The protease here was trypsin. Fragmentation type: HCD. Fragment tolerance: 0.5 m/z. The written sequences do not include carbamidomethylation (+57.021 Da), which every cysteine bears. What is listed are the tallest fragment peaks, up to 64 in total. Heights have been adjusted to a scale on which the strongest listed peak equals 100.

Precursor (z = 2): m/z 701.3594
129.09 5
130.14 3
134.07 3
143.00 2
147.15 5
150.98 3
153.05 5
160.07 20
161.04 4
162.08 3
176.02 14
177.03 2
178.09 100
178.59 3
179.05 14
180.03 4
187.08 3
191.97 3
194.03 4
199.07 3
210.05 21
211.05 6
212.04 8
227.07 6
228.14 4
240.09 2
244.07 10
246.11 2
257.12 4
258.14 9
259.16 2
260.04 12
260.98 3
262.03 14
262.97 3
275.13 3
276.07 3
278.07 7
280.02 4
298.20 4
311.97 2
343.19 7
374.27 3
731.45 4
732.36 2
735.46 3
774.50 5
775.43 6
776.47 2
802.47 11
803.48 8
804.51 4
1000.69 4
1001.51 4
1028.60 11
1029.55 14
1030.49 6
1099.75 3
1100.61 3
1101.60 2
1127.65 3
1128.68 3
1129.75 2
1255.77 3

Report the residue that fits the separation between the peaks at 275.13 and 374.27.
A difference of 99.14 is observed; it matches valine (V), residue mass 99.07.

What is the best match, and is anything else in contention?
{"ARDPSGFAPEVQK": "99%"}

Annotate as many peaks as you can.
* 210.05 = b2-H2O
* 802.47 = b8
* 1028.60 = b10
* 258.14 = y2-NH3
* 343.19 = b3
* 147.15 = y1
* 129.09 = y1-H2O
* 731.45 = b7
* 257.12 = y2-H2O
* 1127.65 = b11
* 1255.77 = b12
* 275.13 = y2
* 374.27 = y3
* 732.36 = b7 M+1

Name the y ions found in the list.
y1, y2 and y3.

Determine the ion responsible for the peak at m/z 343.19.
m/z 343.19 is b3: the first 3 residues (ARD), charge 1+.

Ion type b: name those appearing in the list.
b3, b7, b8, b10, b11 and b12.